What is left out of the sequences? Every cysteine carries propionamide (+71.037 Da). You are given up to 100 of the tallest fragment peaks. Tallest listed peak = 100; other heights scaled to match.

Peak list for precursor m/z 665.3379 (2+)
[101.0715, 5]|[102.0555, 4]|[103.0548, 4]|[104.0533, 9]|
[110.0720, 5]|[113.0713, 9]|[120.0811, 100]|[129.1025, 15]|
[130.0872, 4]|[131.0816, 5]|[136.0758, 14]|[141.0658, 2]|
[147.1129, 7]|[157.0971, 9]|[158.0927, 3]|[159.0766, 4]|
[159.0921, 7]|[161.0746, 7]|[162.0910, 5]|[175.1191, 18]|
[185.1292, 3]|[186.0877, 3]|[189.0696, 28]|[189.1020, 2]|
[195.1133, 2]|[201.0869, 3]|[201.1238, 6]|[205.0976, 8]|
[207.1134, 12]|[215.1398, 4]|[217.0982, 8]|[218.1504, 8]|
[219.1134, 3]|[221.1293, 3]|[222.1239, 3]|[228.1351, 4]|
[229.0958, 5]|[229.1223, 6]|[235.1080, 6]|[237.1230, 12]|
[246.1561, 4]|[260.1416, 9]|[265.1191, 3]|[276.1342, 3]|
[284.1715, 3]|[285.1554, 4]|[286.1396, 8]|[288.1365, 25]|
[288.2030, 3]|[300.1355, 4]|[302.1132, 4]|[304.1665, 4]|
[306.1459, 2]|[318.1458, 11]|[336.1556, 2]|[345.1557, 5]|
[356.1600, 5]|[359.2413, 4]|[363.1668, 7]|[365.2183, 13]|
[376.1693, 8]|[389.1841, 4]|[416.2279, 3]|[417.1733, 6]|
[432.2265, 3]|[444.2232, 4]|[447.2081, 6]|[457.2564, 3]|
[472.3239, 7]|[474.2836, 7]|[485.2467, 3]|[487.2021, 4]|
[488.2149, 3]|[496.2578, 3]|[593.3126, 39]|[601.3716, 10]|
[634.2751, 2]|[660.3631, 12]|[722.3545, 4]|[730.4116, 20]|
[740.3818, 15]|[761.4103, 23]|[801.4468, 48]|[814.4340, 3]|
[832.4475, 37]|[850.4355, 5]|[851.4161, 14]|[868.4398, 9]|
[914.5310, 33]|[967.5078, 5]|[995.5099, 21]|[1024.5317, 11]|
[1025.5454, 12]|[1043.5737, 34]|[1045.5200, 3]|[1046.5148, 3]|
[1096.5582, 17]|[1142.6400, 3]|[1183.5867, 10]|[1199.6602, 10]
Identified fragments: immonium Q = 101.0715, immonium M = 104.0533, immonium F = 120.0811, y1-H2O+ = 129.1025, y1-NH3+ = 130.0872, a2+ = 131.0816, b2-H2O+ = 141.0658, y1+ = 147.1129, b2+ = 159.0766, y2-NH3+ = 201.1238, y2+ = 218.1504, internal-GVQ = 285.1554, b3-H2O+ = 288.1365, internal-FGV = 304.1665, b3+ = 306.1459, b4-H2O+ = 345.1557, b4+ = 363.1668, y3+ = 365.2183, internal-FPM = 376.1693, internal-FGVQ = 432.2265, b5-H2O+ = 444.2232, internal-PMFA = 447.2081, y4+ = 496.2578, y5+ = 593.3126, y6+ = 740.3818, y7-NH3+ = 851.4161, y7+ = 868.4398, y8+ = 967.5078, y9+ = 1024.5317
Likeliest peptide: GTFGVQFPMFAK [firm]
Chemical formula: C64H92N14O15S | Calculated monoisotopic mass: 1328.6587 Da | Order not fixed by the main ion series: G1-T2
Likely also present: MGVELAEELLAR, charge 2, m/z 665.86; its peaks: y1+ = 175.1191, b2+ = 189.0696, y2+ = 246.1561, y3+ = 359.2413, y4+ = 472.3239, y5+ = 601.3716, y6+ = 730.4116, y7+ = 801.4468, y8+ = 914.5310, y9+ = 1043.5737, y10+ = 1142.6400, y11+ = 1199.6602

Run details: Proteolysis: trypsin. The peptides were measured on Q Exactive.